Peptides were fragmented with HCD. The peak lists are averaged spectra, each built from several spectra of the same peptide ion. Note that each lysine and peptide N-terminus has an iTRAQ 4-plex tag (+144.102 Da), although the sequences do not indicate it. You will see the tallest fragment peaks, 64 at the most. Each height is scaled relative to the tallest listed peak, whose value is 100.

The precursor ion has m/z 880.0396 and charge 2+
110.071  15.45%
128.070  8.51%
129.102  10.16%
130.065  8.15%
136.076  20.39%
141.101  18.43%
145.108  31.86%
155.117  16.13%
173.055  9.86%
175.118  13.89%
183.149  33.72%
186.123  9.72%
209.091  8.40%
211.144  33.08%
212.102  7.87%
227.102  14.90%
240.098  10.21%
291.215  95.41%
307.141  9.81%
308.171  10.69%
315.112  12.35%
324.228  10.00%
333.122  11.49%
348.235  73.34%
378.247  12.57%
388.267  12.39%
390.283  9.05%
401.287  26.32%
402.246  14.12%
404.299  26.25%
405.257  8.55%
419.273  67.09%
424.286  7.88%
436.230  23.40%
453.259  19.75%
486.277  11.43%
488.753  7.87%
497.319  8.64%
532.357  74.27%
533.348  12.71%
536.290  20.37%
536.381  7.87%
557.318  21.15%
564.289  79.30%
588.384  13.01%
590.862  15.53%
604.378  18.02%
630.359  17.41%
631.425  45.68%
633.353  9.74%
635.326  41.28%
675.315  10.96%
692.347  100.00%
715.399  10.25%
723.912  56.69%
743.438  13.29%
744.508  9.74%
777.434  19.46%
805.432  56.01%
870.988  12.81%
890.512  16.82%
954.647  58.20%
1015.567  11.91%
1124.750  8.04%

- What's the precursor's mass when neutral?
  Computed: 1758.065 Da. Method: (m/z − 1.00728) × 2.

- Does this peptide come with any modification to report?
  No modification to report.

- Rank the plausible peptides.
  YQQAGLPLIVLAGK
Probability: 99%

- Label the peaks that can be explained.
  * 136.076 = immonium Y
* 145.108 = whole tag
* 183.149 = internal LP-28
* 211.144 = internal LP
* 291.215 = y1
* 308.171 = b1
* 324.228 = internal LPL
* 348.235 = y2
* 402.246 = y3-17
* 419.273 = y3
* 436.230 = b2
* 532.357 = y4
* 536.290 = a3
* 536.381 = internal PLIVL
* 564.289 = b3
* 631.425 = y5
* 635.326 = b4
* 675.315 = b5-17
* 692.347 = b5
* 744.508 = y6
* 777.434 = a6
* 805.432 = b6
* 954.647 = y8
* 1015.567 = b8
* 1124.750 = y10

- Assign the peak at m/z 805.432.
  Identity of m/z 805.432: b6 - the first 6 residues (YQQAGL), charge 1+.